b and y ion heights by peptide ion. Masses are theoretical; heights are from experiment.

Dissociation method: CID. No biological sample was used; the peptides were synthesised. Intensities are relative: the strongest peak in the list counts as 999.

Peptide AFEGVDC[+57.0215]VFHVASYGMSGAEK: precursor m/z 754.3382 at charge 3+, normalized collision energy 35
219.113 <40>(b2)  348.155 <40>(b3)  404.214 <60>(y4)  405.177 <30>(b4)  465.205 <10>(y9 2+)
491.246 <60>(y5)  504.245 <70>(b5)  550.258 <20>(y11 2+)  581.753 <40>(b10 2+)  618.788 <100>(y12 2+)
619.272 <50>(b6)  622.286 <90>(y6)  631.287 <80>(b11 2+)  666.806 <170>(b12 2+)  679.308 <340>(y7)
692.322 <90>(y13 2+)  710.322 <150>(b13 2+)  741.856 <60>(y14 2+)  779.303 <30>(b7)  791.853 <80>(b14 2+)
820.364 <80>(b15 2+)  821.871 <120>(y15 2+)  842.371 <110>(y8)  878.371 <30>(b8)  879.385 <689>(y16 2+)
885.884 <40>(b16 2+)  929.403 <460>(y9)  957.430 <999>(y18 2+)  993.430 <20>(b19 2+)  1000.440 <80>(y10)
1021.951 <879>(y19 2+)  1025.440 <60>(b9)  1057.951 <60>(b20 2+)  1099.509 <10>(y11)  1162.499 <20>(b10)
1332.604 <10>(b12)

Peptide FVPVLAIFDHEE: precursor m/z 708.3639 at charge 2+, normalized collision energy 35
247.144 <85>(b2)  414.162 <21>(y3)  443.265 <11>(b4)  529.189 <64>(y4)  556.349 <74>(b5)
585.295 <999>(y10 2+)  627.386 <74>(b6)  634.830 <42>(y11 2+)  676.257 <159>(y5)  740.471 <96>(b7)
789.341 <96>(y6)  860.378 <117>(y7)  887.539 <42>(b8)  973.463 <64>(y8)  1002.566 <21>(b9)
1139.625 <21>(b10)  1169.584 <414>(y10)  1268.652 <21>(y11)

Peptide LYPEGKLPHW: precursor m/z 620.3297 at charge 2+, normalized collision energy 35
205.097 <30>(y1)  277.155 <20>(b2)  342.156 <10>(y2)  439.209 <30>(y3)  482.256 <999>(y8 2+)
503.250 <30>(b4)  518.285 <60>(b9 2+)  552.293 <20>(y4)  560.271 <10>(b5)  563.788 <40>(y9 2+)
737.409 <50>(y6)  801.451 <20>(b7)  866.452 <10>(y7)  963.505 <120>(y8)  1035.562 <40>(b9)

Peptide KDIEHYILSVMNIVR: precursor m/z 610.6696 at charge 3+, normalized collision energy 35
175.119 <20>(y1)  244.129 <20>(b2)  274.187 <80>(y2)  312.161 <20>(b5 2+)  316.681 <30>(y5 2+)
357.213 <20>(b3)  366.215 <20>(y6 2+)  387.271 <70>(y3)  393.693 <230>(b6 2+)  409.731 <20>(y7 2+)
450.235 <569>(b7 2+)  466.273 <50>(y8 2+)  486.256 <30>(b4)  501.314 <460>(y4)  506.777 <659>(b8 2+)
522.815 <20>(y9 2+)  550.293 <480>(b9 2+)  599.827 <749>(b10 2+)  604.347 <50>(y10 2+)  623.315 <190>(b5)
632.355 <999>(y5)  665.347 <280>(b11 2+)  672.876 <40>(y11 2+)  722.369 <90>(b12 2+)  731.423 <340>(y6)
737.398 <10>(y12 2+)  778.911 <150>(b13 2+)  786.378 <180>(b6)  793.940 <70>(y13 2+)  818.455 <889>(y7)
828.445 <140>(b14 2+)  851.453 <260>(y14 2+)  899.462 <180>(b7)  931.539 <589>(y8)  1012.546 <60>(b8)
1044.623 <70>(y9)  1099.578 <30>(b9)  1198.647 <20>(b10)

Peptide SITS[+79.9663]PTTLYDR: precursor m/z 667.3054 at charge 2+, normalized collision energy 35
201.123 <30>(b2)  290.146 <50>(y2)  302.171 <40>(b3)  433.224 <20>(y7 2+)  453.209 <190>(y3)
469.169 <20>(b4)  516.724 <10>(y8 2+)  566.222 <150>(b5)  567.247 <999>(y9 2+)  623.789 <30>(y10 2+)
768.318 <20>(b7)  865.441 <300>(y7)  1032.440 <100>(y8)  1044.465 <10>(b9)  1133.487 <170>(y9)
1159.492 <20>(b10)

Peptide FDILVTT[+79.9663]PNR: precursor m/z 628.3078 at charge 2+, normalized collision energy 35
263.103 <140>(b2)  289.162 <20>(y2)  376.187 <490>(b3)  384.176 <10>(y6 2+)  386.215 <589>(y3)
440.718 <120>(y7 2+)  489.271 <430>(b4)  497.260 <749>(y8 2+)  554.774 <60>(y9 2+)  567.229 <20>(y4)
588.339 <819>(b5)  668.276 <999>(y5)  767.345 <939>(y6)  870.401 <90>(b7)  880.429 <629>(y7)
993.513 <110>(y8)  1081.497 <30>(b9)  1108.540 <20>(y9)

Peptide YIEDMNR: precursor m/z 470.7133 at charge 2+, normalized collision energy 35
277.155 <300>(b2)  289.162 <20>(y2)  406.197 <50>(b3)  420.202 <30>(y3)  521.224 <20>(b4)
535.229 <120>(y4)  664.272 <999>(y5)  777.356 <30>(y6)

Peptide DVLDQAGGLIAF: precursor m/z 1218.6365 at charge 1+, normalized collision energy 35
642.309 <30>(b6)  648.372 <20>(y7)  699.331 <20>(b7)  756.352 <40>(b8)  776.430 <20>(y8)
869.436 <430>(b9)  891.457 <20>(y9)  982.520 <999>(b10)  1004.541 <30>(y10)  1053.557 <799>(b11)

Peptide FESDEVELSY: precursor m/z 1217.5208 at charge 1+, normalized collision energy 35
364.150 <30>(b3)  479.177 <50>(b4)  511.240 <10>(y4)  608.220 <60>(b5)  610.308 <30>(y5)
707.288 <190>(b6)  739.351 <10>(y6)  836.331 <290>(b7)  854.378 <10>(y7)  941.410 <30>(y8)
949.415 <999>(b8)  1036.447 <729>(b9)

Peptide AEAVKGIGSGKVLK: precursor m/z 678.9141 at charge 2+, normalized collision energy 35
201.087 <90>(b2)  260.197 <50>(y2)  272.124 <270>(b3)  359.265 <40>(y3)  371.193 <150>(b4)
407.227 <10>(b9 2+)  429.774 <40>(y9 2+)  487.360 <20>(y4)  493.821 <200>(y10 2+)  499.287 <40>(b5)
543.356 <140>(y11 2+)  544.382 <40>(y5)  549.319 <80>(b12 2+)  556.309 <120>(b6)  578.874 <490>(y12 2+)
605.861 <150>(b13 2+)  631.414 <210>(y6)  643.396 <120>(y13 2+)  669.393 <589>(b7)  688.435 <270>(y7)
726.414 <50>(b8)  801.519 <110>(y8)  813.446 <30>(b9)  858.541 <999>(y9)  870.468 <20>(b10)
986.636 <310>(y10)  998.563 <90>(b11)  1085.704 <30>(y11)  1097.631 <120>(b12)  1156.741 <20>(y12)
1210.715 <140>(b13)